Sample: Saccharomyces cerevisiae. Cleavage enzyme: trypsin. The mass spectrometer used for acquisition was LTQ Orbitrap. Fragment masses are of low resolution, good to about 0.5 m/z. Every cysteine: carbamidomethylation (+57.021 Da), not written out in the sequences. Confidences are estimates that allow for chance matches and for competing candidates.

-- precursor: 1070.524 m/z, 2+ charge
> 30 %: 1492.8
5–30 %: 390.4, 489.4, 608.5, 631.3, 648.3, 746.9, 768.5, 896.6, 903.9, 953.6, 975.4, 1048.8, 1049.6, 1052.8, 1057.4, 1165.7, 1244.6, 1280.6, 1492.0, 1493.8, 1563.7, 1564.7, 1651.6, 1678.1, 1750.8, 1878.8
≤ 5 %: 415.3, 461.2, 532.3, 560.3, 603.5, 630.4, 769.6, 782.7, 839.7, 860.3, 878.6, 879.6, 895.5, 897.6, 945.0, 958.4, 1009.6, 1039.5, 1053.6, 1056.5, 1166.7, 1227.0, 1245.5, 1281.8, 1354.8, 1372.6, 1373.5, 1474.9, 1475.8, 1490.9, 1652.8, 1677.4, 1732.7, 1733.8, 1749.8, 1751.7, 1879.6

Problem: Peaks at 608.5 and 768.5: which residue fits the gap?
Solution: The step is 160.0; cysteine (C) with carbamidomethylation has residue mass 160.0 and matches it.

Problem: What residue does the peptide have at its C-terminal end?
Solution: R = arginine.

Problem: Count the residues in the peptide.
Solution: The peptide has 19 residues.

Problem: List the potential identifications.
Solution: YAVENAPDDVGIQCLVQSR[Label:13C(6)] (99%)

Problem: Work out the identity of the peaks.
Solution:
| m/z | ion |
|---|---|
| 560.3 | b5-NH3 |
| 608.5 | y5 |
| 630.4 | b6-H2O |
| 631.3 | b6-NH3 |
| 648.3 | b6 |
| 746.9 | y13++ |
| 768.5 | y6 |
| 769.6 | y6 13C |
| 782.7 | y14++ |
| 839.7 | y15++ |
| 860.3 | b8 |
| 878.6 | y7-H2O |
| 896.6 | y7 |
| 897.6 | y7 13C |
| 903.9 | y16++ |
| 953.6 | y17++ |
| 958.4 | b9-NH3 |
| 975.4 | b9 |
| 1009.6 | y8 |
| 1049.6 | y9-NH3 |
| 1056.5 | b10-H2O |
| 1057.4 | b10-NH3 |
| 1165.7 | y10 |
| 1166.7 | y10 13C |
| 1244.6 | b12 |
| 1245.5 | b12 13C |
| 1280.6 | y11 |
| 1281.8 | y11 13C |
| 1354.8 | b13-H2O |
| 1372.6 | b13 |
| 1373.5 | b13 13C |
| 1474.9 | y13-H2O |
| 1492.8 | y13 |
| 1493.8 | y13 13C |
| 1563.7 | y14 |
| 1564.7 | y14 13C |

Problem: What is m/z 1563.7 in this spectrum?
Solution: The peak at m/z 1563.7 is y14: the last 14 residues (APDDVGIQCLVQSR), charge 1+.

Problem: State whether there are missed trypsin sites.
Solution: No missed sites.

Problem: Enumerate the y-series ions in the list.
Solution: y5, y6, y7, y8, y10, y11, y13, y14, y15, y16 and y17.

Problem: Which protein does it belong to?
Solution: 2-isopropylmalate synthase 2, mitochondrial (LEU9, Q12166), residues 115 to 133.